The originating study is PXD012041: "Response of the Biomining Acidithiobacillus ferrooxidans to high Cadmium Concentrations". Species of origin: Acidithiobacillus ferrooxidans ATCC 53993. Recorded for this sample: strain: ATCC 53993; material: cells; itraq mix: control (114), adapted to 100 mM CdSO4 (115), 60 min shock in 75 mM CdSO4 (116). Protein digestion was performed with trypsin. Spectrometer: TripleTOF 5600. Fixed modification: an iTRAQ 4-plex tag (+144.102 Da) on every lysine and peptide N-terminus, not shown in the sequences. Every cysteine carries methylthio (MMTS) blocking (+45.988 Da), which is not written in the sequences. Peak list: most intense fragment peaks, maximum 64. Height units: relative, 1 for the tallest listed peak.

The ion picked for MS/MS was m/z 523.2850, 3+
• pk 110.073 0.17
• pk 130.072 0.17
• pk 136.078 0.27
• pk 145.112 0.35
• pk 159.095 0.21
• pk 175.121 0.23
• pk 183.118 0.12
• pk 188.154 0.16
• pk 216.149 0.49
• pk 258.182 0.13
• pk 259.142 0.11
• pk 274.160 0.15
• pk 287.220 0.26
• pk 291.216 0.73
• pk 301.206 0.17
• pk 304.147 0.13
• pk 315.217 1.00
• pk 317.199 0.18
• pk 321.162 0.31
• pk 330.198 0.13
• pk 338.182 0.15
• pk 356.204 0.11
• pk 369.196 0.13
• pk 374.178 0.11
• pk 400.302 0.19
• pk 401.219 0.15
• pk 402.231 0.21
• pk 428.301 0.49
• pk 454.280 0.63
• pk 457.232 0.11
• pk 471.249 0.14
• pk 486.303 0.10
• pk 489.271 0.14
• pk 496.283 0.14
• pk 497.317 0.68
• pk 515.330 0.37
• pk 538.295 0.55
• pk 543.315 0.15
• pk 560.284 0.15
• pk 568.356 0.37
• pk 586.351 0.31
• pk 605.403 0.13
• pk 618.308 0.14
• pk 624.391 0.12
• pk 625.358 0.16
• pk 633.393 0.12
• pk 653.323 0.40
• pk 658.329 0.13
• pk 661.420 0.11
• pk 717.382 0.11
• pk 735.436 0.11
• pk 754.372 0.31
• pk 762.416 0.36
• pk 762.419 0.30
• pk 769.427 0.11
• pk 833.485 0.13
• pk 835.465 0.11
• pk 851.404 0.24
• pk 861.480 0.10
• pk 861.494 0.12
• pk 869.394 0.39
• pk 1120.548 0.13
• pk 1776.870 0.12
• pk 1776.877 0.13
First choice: AVISAIDTDSIYR
Reliability: 0.99
Modified residues: only the fixed ones
Theoretical neutral mass: 1566.8375 Da
Precursor error: -2.8 ppm
Explained intensity: 47%
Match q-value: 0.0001
Precursor neutral mass: 1566.833 Da
Stretches of unproven order: A5-I6, S10-I11
Peak assignments:
136.078 immonium Y
175.121 y1
188.154 a1
216.149 b1
287.220 a2
315.217 b2
321.162 y2-NH3
338.182 y2
400.302 a3
428.301 b3
497.317 b4-H2O
515.330 b4
538.295 y4
568.356 b5-H2O
618.308 y11-H2O++
653.323 y5
754.372 y6
851.404 y7-H2O
869.394 y7